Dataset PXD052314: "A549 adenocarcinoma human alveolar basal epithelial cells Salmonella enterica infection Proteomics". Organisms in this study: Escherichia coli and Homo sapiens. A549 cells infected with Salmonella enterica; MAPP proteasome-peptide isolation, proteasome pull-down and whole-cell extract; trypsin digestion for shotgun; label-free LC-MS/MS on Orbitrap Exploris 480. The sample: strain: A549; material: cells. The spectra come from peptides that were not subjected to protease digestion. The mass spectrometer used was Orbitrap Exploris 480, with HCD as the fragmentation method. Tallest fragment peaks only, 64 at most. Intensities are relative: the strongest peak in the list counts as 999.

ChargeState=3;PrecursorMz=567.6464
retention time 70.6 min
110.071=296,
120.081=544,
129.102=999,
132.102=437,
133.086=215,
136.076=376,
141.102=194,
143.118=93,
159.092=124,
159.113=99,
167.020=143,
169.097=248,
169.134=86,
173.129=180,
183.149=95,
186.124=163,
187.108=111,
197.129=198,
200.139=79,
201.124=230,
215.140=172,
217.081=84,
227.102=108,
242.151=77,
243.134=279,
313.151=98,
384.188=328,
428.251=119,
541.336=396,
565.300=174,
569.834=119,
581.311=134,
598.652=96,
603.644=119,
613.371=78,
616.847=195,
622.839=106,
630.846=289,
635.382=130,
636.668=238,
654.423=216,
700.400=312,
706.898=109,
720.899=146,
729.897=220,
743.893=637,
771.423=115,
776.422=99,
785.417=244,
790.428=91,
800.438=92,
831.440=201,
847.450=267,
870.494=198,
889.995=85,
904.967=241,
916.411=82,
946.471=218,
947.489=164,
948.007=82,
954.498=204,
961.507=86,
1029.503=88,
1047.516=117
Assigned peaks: 132.102 is y1, 613.371 is y5, 700.400 is y6, 831.440 is y7, 946.471 is y8, 1047.516 is y9, 186.124 is b2, 428.251 is b4, 541.336 is b5, 654.423 is b6, 870.494 is b8, 622.839 is b11++, 720.899 is b13++, 785.417 is b14++, 243.134 is y2-H2O, 1029.503 is y9-H2O, 169.097 is b2-NH3, 141.102 is b3-H2O++, 776.422 is b14-H2O++
Ranking:
* KGIEILTDMSRPVEL 0.99
PTMs: none
Share of listed intensity explained: 31%
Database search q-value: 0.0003
Source protein: T-complex protein 1 subunit delta (CCT4, P50991)
Taxon: Homo sapiens
Observed mass: 1699.917 Da
Order not shown by the fragments: K1-G2, I3-E4, P12-V13